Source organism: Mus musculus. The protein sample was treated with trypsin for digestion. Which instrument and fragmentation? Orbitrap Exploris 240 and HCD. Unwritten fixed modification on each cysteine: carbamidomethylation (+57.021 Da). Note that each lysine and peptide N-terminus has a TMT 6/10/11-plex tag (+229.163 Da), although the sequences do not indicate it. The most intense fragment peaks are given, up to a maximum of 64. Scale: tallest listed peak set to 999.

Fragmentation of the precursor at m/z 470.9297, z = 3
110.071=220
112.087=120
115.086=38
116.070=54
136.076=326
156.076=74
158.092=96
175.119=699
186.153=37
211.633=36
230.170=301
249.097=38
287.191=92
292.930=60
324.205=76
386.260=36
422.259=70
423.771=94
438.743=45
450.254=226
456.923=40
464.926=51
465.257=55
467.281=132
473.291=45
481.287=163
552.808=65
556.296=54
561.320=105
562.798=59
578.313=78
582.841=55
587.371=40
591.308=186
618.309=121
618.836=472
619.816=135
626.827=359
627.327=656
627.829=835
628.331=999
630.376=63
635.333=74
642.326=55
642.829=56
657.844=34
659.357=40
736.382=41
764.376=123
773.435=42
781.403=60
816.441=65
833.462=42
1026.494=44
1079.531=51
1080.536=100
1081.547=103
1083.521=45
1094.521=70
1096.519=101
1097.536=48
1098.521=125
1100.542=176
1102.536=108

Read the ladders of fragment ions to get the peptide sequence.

With a charge of 3+, the precursor at m/z 470.9297 amounts to 1409.767 Da as a neutral molecule.

b ladder as read from the N-terminus, with a proton (1.007) as the base:
b1 287.191: +286.184 = G with the terminal +229.16
b2 450.254: +163.063 = Y
b3 578.313: +128.059 = Q
b4 635.333: +57.020 = G
b5 764.376: +129.043 = E
Step from the final b ion to the whole peptide (MH+ - H2O): 628.39 = unidentified residues

These singly charged ions give only part of the sequence: GYQGE[gap 628.39].

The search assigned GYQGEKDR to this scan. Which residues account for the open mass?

K[TMT6plex]DR weighs 628.386, for the gap of 628.39.
The peptide's calculated mass is 1409.767 Da.

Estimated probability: 99%
Ions assigned:
| m/z | ion |
|---|---|
| 112.087 | imm(R-NH3) |
| 136.076 | imm(Y) |
| 158.092 | y1-NH3 |
| 175.119 | y1 |
| 230.170 | tag ion |
| 287.191 | b1 |
| 324.205 | y3²⁺ |
| 422.259 | a2 |
| 450.254 | b2 |
| 464.926 | parent-H2O³⁺ |
| 465.257 | parent-NH3³⁺ |
| 552.808 | b6-NH3²⁺ |
| 561.320 | b6²⁺ |
| 562.798 | y7²⁺ |
| 578.313 | b3 |
| 618.309 | b4-NH3 |
| 618.836 | b7²⁺ |
| 630.376 | y3-NH3 |
| 635.333 | b4 |
| 659.357 | internal GEKD |
| 736.382 | a5 |
| 764.376 | b5 |
| 816.441 | y5-NH3 |
| 833.462 | y5 |